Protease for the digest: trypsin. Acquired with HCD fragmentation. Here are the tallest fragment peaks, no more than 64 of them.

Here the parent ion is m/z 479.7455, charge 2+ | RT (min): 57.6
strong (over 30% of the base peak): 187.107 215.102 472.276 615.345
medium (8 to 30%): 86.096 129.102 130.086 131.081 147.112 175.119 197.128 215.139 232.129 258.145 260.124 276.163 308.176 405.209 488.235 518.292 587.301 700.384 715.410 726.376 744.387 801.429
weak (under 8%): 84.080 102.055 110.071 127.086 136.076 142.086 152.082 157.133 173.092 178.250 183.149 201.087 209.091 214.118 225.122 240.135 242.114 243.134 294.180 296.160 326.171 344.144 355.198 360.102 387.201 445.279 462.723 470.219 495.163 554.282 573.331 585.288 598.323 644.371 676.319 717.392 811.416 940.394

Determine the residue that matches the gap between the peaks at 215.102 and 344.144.
The peaks are 129.042 apart, matching glutamate (E) with residue mass 129.043.

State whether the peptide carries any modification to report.
No, none to report.

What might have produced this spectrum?
1. DVEPIETR	0.99

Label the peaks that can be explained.
175.119: y1 | 276.163: y2 | 405.209: y3 | 518.292: y4 | 615.345: y5 | 308.176: y5++ | 744.387: y6 | 215.102: b2 | 344.144: b3 | 554.282: b5 | 387.201: y3-H2O | 598.323: y5-NH3 | 726.376: y6-H2O | 187.107: a2 | 215.139: internal IE-CO | 225.122: internal IE-H2O | 243.134: internal IE | 326.171: internal VEP | 86.096: L/I immonium | 102.055: E immonium

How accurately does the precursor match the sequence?
Calculated m/z 479.7456 implies an error of -0.3 ppm.

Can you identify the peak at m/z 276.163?
Ion y2 is the peak at m/z 276.163: the last 2 residues (TR), charge 1+.

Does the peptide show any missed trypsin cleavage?
Zero.

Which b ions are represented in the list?
b2, b3 and b5.